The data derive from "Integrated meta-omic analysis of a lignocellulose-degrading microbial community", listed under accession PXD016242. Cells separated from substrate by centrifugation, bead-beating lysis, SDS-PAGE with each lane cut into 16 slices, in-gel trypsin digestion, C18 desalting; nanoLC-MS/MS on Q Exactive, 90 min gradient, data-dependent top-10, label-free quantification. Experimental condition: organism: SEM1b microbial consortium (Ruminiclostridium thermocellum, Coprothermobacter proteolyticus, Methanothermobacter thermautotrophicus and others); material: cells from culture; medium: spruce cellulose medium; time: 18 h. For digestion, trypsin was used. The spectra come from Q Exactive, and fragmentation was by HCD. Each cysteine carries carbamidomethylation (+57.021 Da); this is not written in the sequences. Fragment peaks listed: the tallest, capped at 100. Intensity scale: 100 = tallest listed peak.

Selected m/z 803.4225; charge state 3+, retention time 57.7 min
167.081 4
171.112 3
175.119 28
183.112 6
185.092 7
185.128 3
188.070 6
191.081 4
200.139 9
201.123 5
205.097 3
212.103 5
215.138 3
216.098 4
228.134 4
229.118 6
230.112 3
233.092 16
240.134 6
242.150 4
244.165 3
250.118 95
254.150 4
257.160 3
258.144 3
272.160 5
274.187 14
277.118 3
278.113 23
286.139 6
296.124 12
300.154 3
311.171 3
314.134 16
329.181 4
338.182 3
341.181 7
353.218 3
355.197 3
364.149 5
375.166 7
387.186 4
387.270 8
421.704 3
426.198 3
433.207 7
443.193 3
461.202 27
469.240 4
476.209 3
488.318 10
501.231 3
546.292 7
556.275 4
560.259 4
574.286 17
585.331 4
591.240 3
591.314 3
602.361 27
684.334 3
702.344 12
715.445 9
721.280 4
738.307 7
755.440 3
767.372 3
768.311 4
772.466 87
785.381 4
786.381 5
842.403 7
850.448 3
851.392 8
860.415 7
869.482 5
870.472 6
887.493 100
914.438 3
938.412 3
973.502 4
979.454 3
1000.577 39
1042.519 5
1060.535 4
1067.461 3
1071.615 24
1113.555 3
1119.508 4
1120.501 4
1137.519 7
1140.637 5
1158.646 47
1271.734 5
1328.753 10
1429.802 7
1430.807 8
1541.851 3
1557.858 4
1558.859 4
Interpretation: NYPSEFIQTGISAIDGLNTLVR
Est. probability: 0.99
Elemental formula: C107H170N28O35
Monoisotopic mass: 2407.2383 Da
Precursor mass error: +3.0 ppm
Matched intensity: 84%
Backbone bonds with an ion: 19 of 21
Source protein: V-type ATP synthase beta chain (atpB, A3DHP1)
Location: 122-143
Taxon: Acetivibrio thermocellus
Measured neutral mass: 2407.246 Da
Order not fixed by the main ion series: N1-Y2, S4-E5
Assigned peaks:
167.081,int. PS-H2O
171.112,int. GI
175.119,y1
183.112,int. IS-H2O
185.092,int. PS
185.128,int. AI
200.139,int. LN-CO
201.123,int. IS
212.103,int. QT-H2O
215.138,int. TL
216.098,int. NT
228.134,int. LN
229.118,int. ID
230.112,int. QT
240.134,int. GIS-H2O
242.150,int. IQ
250.118,a2
254.150,int. TGI-H2O
257.160,y2-NH3
258.144,int. GIS
272.160,int. TGI
274.187,y2
277.118,int. EF
278.113,b2
286.139,int. IDG
296.124,int. PSE-H2O
300.154,int. AID
311.171,int. LNT-H2O
314.134,int. PSE
329.181,int. LNT
364.149,int. SEF
375.166,b3
387.186,int. SAID
387.270,y3
461.202,int. PSEF
488.318,y4
574.286,int. PSEFI
585.331,y5-NH3
591.240,b5
602.361,y5
702.344,int. PSEFIQ
715.445,y6
721.280,b6-NH3
738.307,b6
755.440,y7-NH3
772.466,y7
851.392,b7
869.482,y8-H2O
870.472,y8-NH3
887.493,y8
979.454,b8
1000.577,y9
1071.615,y10
1119.508,b10-H2O
1120.501,b10-NH3
1137.519,b10
1140.637,y11-H2O
1158.646,y11
1271.734,y12
1328.753,y13
1429.802,y14
1430.807,y14 M+1
1557.858,y15
1558.859,y15 M+1